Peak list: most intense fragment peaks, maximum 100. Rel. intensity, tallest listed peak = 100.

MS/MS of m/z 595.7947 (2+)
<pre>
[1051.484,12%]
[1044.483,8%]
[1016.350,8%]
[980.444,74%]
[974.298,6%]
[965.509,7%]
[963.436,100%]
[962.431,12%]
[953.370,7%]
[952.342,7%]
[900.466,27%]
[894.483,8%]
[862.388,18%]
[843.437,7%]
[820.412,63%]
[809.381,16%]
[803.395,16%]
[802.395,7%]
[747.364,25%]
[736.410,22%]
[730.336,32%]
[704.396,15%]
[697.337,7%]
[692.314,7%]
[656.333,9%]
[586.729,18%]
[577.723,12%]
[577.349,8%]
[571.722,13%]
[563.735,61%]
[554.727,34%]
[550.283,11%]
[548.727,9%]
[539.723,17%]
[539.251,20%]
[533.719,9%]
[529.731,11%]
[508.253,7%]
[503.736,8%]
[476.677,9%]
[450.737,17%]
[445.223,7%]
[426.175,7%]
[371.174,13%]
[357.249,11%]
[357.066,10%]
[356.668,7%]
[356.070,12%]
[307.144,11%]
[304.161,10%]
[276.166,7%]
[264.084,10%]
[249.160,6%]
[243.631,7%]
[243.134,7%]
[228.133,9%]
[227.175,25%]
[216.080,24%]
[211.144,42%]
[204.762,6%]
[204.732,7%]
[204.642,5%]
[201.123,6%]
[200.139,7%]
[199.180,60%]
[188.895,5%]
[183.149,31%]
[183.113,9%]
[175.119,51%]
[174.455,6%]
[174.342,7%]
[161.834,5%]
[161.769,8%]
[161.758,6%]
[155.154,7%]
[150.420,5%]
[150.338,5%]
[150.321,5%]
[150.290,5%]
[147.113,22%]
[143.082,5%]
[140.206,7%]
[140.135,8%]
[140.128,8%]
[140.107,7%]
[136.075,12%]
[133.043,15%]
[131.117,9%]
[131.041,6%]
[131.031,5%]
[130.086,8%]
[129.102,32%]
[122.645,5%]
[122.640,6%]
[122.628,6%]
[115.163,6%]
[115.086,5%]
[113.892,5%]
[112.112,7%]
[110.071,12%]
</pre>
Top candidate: [Delta:H(2)C(2)]-IAC[Carbamidomethyl]PRPYC[Carbamidomethyl]K (prob. 0.75)
Ions assigned:
147.113 y1
307.144 y2
820.412 y6
980.444 y7
1051.484 y8
140.107 b1
211.144 b2
371.174 b3
1044.483 b8
129.102 y1-H2O
130.086 y1-NH3
803.395 y6-NH3
112.112 a1
183.149 a2
133.043 imm. C(cam)
136.075 imm. Y

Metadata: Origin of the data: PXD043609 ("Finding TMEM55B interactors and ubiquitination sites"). Source species: Homo sapiens. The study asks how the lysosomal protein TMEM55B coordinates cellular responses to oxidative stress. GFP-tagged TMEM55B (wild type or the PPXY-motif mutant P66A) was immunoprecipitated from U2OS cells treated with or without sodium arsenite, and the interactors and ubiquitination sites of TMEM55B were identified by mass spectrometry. The sample: strain: U2OS; material: cells; genotype: overexpression of TMEM55B-GFP; extract: GFP immunoprecipitation, gel bands. The proteins had been digested by trypsin. The fragmentation method was HCD, and the measurements were made on Orbitrap Fusion Lumos.